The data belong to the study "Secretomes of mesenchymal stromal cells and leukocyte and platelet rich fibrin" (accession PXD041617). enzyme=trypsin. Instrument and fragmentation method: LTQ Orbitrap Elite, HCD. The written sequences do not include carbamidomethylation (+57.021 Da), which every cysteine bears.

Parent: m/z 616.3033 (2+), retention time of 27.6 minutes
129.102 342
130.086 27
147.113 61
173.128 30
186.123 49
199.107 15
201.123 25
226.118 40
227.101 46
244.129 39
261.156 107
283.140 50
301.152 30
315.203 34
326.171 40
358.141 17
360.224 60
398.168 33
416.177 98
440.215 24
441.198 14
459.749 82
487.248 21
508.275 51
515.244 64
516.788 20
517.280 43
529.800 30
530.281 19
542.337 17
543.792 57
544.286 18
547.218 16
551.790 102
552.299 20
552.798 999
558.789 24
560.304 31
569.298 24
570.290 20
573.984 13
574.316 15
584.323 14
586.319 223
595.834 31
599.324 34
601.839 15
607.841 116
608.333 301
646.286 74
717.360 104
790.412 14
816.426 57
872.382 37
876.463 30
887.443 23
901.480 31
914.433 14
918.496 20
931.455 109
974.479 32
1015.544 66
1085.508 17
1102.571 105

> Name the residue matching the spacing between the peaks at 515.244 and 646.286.
The gap comes to 131.042. The residue that fits is methionine (M), residue mass 131.040.

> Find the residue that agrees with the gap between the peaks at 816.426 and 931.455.
Difference 115.029, in line with aspartate (D) (residue mass 115.027).

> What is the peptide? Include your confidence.
DGKDVMPEVNK
Confidence: 0.99

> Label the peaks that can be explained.
129.102	y1-H2O
130.086	y1-NH3
147.113	y1
244.129	y2-NH3
261.156	y2
283.140	b3-H2O
301.152	b3
326.171	int PEV
358.141	int MPE
360.224	y3
398.168	b4-H2O
416.177	b4
440.215	int PEVN
487.248	a5
515.244	b5
530.281	y9(2+)
558.789	y10(2+)
569.298	y5-NH3
586.319	y5
646.286	b6
717.360	y6
816.426	y7
872.382	b8
914.433	y8-NH3
931.455	y8

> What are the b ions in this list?
b3, b4, b5, b6 and b8.

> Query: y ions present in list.
y1, y2, y3, y5, y6, y7, y8, y9 and y10.

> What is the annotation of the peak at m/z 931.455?
The peak at m/z 931.455 is y8: the last 8 residues (DVMPEVNK), charge 1+.

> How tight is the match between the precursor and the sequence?
+0.5 ppm, based on a calculated m/z of 616.3030.